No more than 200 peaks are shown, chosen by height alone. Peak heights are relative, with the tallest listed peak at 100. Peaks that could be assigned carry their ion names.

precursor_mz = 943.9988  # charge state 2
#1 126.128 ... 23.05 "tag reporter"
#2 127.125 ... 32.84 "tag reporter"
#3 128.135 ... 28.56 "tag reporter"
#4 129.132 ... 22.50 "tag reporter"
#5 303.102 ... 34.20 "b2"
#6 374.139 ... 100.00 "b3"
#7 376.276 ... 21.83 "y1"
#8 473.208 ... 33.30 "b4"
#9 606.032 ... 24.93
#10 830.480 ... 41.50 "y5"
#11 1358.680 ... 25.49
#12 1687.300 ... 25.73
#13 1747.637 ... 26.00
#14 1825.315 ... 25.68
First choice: [+42.0106]-MEAVVSDIVAPEDLK[+229.1629]
Reliability: 90%
Mods: acetylation on the N-terminus and a TMT 6/10/11-plex tag on K15; Formula: C80[13C]4H140N17[15N]O28S; Calculated monoisotopic mass: 1885.9910 Da; Error: -4.2 ppm; Intensity explained: 73%; Backbone bonds with an ion: 5 of 14; Taxon: Danio rerio; Precursor neutral mass: 1885.983 Da

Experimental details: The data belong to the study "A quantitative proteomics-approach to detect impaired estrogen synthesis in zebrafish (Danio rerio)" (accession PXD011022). organism=Danio rerio. Sample conditions: material: testis; time: 21 days exposure. Proteolysis was carried out with trypsin. MS used: Q Exactive.